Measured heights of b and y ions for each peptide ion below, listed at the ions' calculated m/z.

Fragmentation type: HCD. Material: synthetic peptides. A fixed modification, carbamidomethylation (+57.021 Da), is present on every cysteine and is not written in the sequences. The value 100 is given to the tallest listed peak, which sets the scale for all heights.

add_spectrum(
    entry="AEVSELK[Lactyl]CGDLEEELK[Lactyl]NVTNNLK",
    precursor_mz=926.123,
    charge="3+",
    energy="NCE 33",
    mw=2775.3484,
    mzs=np.array([1002.558, 802.442, 147.113, 589.330, 688.399, 201.087, 300.155, 488.283, 1115.642, 374.240, 766.843, 1373.727, 829.430, 629.314, 260.197]),
    intensities=np.array([100.0, 21.2, 17.1, 16.7, 16.3, 14.8, 9.1, 8.3, 8.3, 8.2, 6.5, 6.3, 5.7, 5.5, 4.2]),
    ion=["y8", "y7", "y1", "y5", "y6", "b2", "b3", "y4", "y9", "y3", "b13 2+", "y11", "b7", "b6", "y2"]
)

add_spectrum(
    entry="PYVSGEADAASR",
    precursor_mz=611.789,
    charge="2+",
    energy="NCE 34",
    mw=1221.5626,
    mzs=np.array([863.385, 962.454, 261.123, 1125.517, 776.353, 404.225, 175.119, 961.426, 360.192, 590.289, 719.332, 519.252, 262.151, 447.224, 333.188]),
    intensities=np.array([100.0, 86.8, 72.4, 28.5, 27.8, 22.4, 21.6, 20.8, 14.0, 13.9, 5.5, 4.9, 4.2, 3.6, 2.1]),
    ion=["y9", "y10", "b2", "y11", "y8", "y4", "y1", "b10", "b3", "y6", "y7", "y5", "y2", "b4", "y3"]
)

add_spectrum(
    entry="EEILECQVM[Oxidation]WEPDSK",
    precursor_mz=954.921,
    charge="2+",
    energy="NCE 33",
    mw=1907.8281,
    mzs=np.array([446.225, 259.092, 234.145, 372.177, 147.113, 761.346, 908.382, 575.267, 349.172, 1650.750]),
    intensities=np.array([100.0, 95.5, 51.8, 31.0, 30.3, 26.0, 20.5, 16.2, 14.1, 11.3]),
    ion=["y4", "b2", "y2", "b3", "y1", "y6", "y7", "y5", "y3", "y13"]
)

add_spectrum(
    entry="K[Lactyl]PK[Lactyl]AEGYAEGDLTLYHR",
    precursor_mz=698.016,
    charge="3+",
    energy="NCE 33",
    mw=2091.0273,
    mzs=np.array([689.373, 974.505, 918.457, 755.393, 475.241, 588.325, 802.457, 175.119, 1103.548, 989.494, 1290.585, 498.292, 312.178, 917.484, 569.329, 298.176, 698.372, 1174.585, 697.839, 401.732, 487.756, 1175.558, 1118.536, 345.190, 946.463, 552.278, 587.796, 1394.670, 1594.750, 559.772, 294.666, 495.251]),
    intensities=np.array([100.0, 76.1, 62.5, 60.0, 59.4, 58.1, 50.2, 43.9, 36.7, 30.5, 29.0, 26.2, 23.8, 23.7, 21.8, 21.7, 20.9, 14.5, 12.2, 10.5, 10.2, 9.4, 9.1, 9.0, 6.5, 6.0, 5.9, 4.3, 4.1, 4.0, 3.7, 3.6]),
    ion=["y5", "y8", "b7", "b6", "y3", "y4", "y6", "y1", "y9", "b8", "b11", "b3", "y2", "y7", "b4", "b2", "b5", "y10", "y12 2+", "y6 2+", "y8 2+", "b10", "b9", "y5 2+", "y16 2+", "y9 2+", "y10 2+", "y12", "y14", "b9 2+", "y4 2+", "b8 2+"]
)

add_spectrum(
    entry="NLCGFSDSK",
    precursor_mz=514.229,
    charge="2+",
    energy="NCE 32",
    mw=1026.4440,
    mzs=np.array([800.324, 640.294, 234.145, 228.134, 147.113, 436.204, 388.165, 583.272, 349.172, 457.208, 913.408, 400.666, 320.650, 445.186]),
    intensities=np.array([100.0, 55.7, 45.9, 29.6, 25.9, 19.0, 13.7, 8.2, 6.4, 6.0, 3.2, 2.2, 1.1, 0.5]),
    ion=["y7", "y6", "y2", "b2", "y1", "y4", "b3", "y5", "y3", "y8 2+", "y8", "y7 2+", "y6 2+", "b4"]
)

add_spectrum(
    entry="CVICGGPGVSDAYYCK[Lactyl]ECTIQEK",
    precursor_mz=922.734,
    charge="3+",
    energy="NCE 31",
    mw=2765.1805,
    mzs=np.array([404.214, 517.298, 276.155, 147.113, 618.346, 647.264, 900.407, 259.153, 1102.466, 1117.491, 1107.535, 1173.503, 987.439, 1060.469, 983.432, 1779.756, 634.286]),
    intensities=np.array([100.0, 93.0, 43.2, 35.9, 32.5, 15.3, 7.7, 4.6, 4.1, 2.9, 2.9, 2.8, 2.5, 1.2, 1.1, 0.4, 0.4]),
    ion=["y3", "y4", "y2", "y1", "y5", "b6", "b9", "y4 2+", "b11", "y19 2+", "y8", "b12", "b10", "y17 2+", "y15 2+", "y13", "y9 2+"]
)

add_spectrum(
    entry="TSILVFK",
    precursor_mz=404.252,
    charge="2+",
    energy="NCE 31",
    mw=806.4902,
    mzs=np.array([619.418, 294.181, 506.334, 189.087, 706.450, 393.250, 147.113, 302.171, 310.213, 415.255, 353.729]),
    intensities=np.array([100.0, 97.3, 93.1, 70.5, 62.0, 57.3, 46.9, 10.6, 5.1, 3.5, 1.9]),
    ion=["y5", "y2", "y4", "b2", "y6", "y3", "y1", "b3", "y5 2+", "b4", "y6 2+"]
)